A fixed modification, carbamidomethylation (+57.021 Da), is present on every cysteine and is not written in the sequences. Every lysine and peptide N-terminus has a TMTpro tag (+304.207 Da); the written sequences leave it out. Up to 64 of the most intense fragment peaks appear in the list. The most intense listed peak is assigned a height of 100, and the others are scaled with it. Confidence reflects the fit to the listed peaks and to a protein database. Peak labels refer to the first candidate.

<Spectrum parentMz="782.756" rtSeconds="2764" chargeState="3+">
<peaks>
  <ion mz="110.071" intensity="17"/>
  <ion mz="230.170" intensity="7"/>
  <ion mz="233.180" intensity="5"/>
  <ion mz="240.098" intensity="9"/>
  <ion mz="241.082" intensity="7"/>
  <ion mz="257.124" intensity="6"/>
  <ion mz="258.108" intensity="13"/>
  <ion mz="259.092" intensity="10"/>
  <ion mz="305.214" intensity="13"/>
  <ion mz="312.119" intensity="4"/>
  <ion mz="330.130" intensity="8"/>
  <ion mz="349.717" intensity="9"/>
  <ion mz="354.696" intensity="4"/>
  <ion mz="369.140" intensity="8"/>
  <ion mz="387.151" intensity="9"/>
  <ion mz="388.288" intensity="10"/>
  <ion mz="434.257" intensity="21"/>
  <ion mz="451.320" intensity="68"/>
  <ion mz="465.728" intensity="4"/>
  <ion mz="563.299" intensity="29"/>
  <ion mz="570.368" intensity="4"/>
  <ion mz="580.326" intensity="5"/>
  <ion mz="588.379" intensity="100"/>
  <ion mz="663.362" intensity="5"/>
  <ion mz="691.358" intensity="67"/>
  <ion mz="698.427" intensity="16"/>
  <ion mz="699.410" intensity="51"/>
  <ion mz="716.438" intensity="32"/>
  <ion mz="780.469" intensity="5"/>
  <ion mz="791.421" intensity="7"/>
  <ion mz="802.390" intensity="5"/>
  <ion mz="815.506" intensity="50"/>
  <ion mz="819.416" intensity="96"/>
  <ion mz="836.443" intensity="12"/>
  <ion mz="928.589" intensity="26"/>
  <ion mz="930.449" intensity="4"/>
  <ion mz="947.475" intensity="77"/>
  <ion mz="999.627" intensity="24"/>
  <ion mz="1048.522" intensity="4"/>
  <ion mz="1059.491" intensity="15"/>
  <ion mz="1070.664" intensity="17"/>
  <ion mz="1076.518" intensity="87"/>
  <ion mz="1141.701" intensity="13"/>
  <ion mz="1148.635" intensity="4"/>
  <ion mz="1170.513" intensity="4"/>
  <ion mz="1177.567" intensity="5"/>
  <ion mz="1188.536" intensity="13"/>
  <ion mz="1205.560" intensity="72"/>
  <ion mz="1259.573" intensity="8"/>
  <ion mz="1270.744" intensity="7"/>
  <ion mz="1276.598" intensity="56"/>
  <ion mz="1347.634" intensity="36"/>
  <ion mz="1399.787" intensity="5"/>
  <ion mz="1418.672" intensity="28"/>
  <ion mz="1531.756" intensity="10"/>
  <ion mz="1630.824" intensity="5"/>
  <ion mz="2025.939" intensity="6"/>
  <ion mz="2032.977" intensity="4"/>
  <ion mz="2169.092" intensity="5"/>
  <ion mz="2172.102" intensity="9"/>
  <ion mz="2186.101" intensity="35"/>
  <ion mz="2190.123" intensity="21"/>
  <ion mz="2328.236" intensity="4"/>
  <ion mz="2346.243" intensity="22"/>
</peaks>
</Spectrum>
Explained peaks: 451.320 [y1], 588.379 [y2], 716.438 [y3], 815.506 [y4], 928.589 [y5], 999.627 [y6], 1070.664 [y7], 1141.701 [y8], 1270.744 [y9], 1399.787 [y10], 434.257 [b1], 563.299 [b2], 691.358 [b3], 819.416 [b4], 947.475 [b5], 1076.518 [b6], 1205.560 [b7], 1276.598 [b8], 1347.634 [b9], 1418.672 [b10], 1531.756 [b11], 1630.824 [b12], 570.368 [y2-H2O], 698.427 [y3-H2O], 699.410 [y3-NH3], 802.390 [b4-NH3], 930.449 [b5-NH3], 1059.491 [b6-NH3], 1188.536 [b7-NH3], 1259.573 [b8-NH3], 663.362 [a3], 791.421 [a4], 1048.522 [a6], 1177.567 [a7], 2346.243 [p], 240.098 [internal EQ-H2O], 241.082 [internal EE-H2O], 257.124 [internal QQ], 258.108 [internal EQ], 259.092 [internal EE], 312.119 [internal EEA-H2O], 330.130 [internal EEA], 369.140 [internal QEE-H2O], 387.151 [internal QEE], 110.071 [immonium H], 305.214 [cleaved tag]
Candidate sequences:
1) EEQQQEEAAALVQHK (confidence 99%)
PTMs: only the fixed ones | Formula: C88[13C]14H166N24[15N]4O34 | Share of listed intensity explained: 89% | Bonds covered: 14 of 14 | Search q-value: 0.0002 | Protein match: WD repeat-containing protein 91 (Wdr91, B2RYI0) | Residues the ladder does not order: none

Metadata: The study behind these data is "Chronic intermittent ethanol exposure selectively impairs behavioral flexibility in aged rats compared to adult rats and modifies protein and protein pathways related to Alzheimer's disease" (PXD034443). Taxonomy: Rattus norvegicus. Sample conditions: material: hippocampus; time: aged (70 weeks old at start); tmt mix: ethanol gavage and water gavage rats; fraction: 11. The digestion used trypsin. Tandem mass spectra were obtained on Q Exactive HF.